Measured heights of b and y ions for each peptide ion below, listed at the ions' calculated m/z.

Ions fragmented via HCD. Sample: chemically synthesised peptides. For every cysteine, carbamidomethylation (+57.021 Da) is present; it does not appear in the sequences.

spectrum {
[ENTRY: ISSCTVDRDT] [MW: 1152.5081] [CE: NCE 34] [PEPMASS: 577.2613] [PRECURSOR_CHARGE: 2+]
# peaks
120.066 3 = y1
201.123 33 = b2
235.092 1 = y2
288.155 1 = b3
303.148 1 = y5++
391.194 28 = y3
433.687 12 = y7++
448.186 2 = b4
477.203 2 = y8++
506.221 33 = y4
520.719 1 = y9++
605.289 41 = y5
706.337 72 = y6
866.367 31 = y7
919.430 1 = b8
953.399 86 = y8
1040.431 100 = y9
}

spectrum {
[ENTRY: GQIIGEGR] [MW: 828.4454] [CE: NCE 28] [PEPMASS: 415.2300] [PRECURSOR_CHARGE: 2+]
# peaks
175.119 2 = y1
186.087 77 = b2
232.140 9 = y2
266.148 2 = y5++
299.171 22 = b3
322.690 73 = y6++
361.183 3 = y3
386.719 1 = y7++
412.255 1 = b4
418.204 67 = y4
531.289 83 = y5
644.373 100 = y6
}

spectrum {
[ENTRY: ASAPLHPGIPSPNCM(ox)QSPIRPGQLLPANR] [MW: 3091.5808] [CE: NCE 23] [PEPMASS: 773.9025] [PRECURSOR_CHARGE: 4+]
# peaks
159.076 8 = b2
175.119 11 = y1
327.166 8 = b4
457.252 23 = y4
561.331 6 = y10++
577.309 15 = b6
618.654 8 = y16+++
666.399 57 = y12++
689.019 100 = y18+++
700.343 9 = b14++
709.915 47 = y13++
731.383 6 = b8
750.381 34 = y20+++
761.377 10 = b22+++
837.890 5 = b16++
839.434 15 = y23+++
844.468 43 = b9
847.462 26 = y15++
881.406 15 = b17++
927.477 19 = y16++
929.932 8 = b18++
955.165 14 = y26+++
965.553 7 = y9
984.499 20 = y17++
1028.552 47 = b11
1033.025 15 = y18++
1125.068 5 = y20++
1205.591 5 = b23++
1239.648 11 = b13
}

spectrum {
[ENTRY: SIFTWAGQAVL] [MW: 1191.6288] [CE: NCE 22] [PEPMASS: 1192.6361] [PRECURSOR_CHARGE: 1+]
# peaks
449.239 3 = b4
487.287 4 = y5
558.325 15 = y6
635.319 6 = b5
706.356 25 = b6
744.404 15 = y7
763.377 7 = b7
845.452 8 = y8
891.436 28 = b8
962.473 100 = b9
992.520 6 = y9
1061.542 84 = b10
}

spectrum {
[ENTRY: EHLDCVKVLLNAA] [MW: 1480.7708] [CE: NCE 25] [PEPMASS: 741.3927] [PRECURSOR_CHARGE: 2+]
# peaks
161.092 10 = y2
267.109 100 = b2
275.135 50 = y3
380.193 52 = b3
388.219 28 = y4
491.245 5 = b8++
495.220 16 = b4
501.303 14 = y5
547.787 15 = b9++
600.372 6 = y6
604.329 27 = b10++
608.342 1 = y11++
655.250 12 = b5
661.350 43 = b11++
676.871 28 = y12++
696.869 97 = b12++
728.466 32 = y7
754.319 42 = b6
827.535 8 = y8
882.414 7 = b7
981.482 17 = b8
987.566 16 = y9
1094.566 27 = b9
1102.593 36 = y10
1207.650 31 = b10
1215.677 45 = y11
1321.693 2 = b11
}

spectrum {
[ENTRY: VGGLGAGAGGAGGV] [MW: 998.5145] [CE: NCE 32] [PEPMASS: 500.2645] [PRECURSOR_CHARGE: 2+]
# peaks
118.086 100 = y1
157.097 17 = b2
175.108 74 = y2
214.119 33 = b3
232.129 38 = y3
303.166 10 = y4
327.203 5 = b4
360.188 7 = y5
384.224 6 = b5
417.209 26 = y6
455.261 7 = b6
488.246 4 = y7
512.283 5 = b7
545.268 12 = y8
583.320 6 = b8
616.305 3 = y9
640.341 6 = b9
673.326 5 = y10
697.363 28 = b10
768.400 7 = b11
786.410 11 = y11
882.443 12 = b13
}

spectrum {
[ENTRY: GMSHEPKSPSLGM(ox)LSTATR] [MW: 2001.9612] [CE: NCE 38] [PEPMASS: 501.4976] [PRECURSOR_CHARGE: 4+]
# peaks
175.119 35 = y1
189.069 7 = b2
276.101 2 = b3
276.167 15 = y2
347.204 38 = y3
413.160 15 = b4
448.251 93 = y4
519.737 25 = b10++
535.283 100 = y5
542.203 65 = b5
576.279 3 = b11++
604.790 19 = b12++
639.255 3 = b6
648.367 35 = y6
678.308 6 = b13++
731.390 4 = y14++
767.350 3 = b7
854.383 4 = b8
}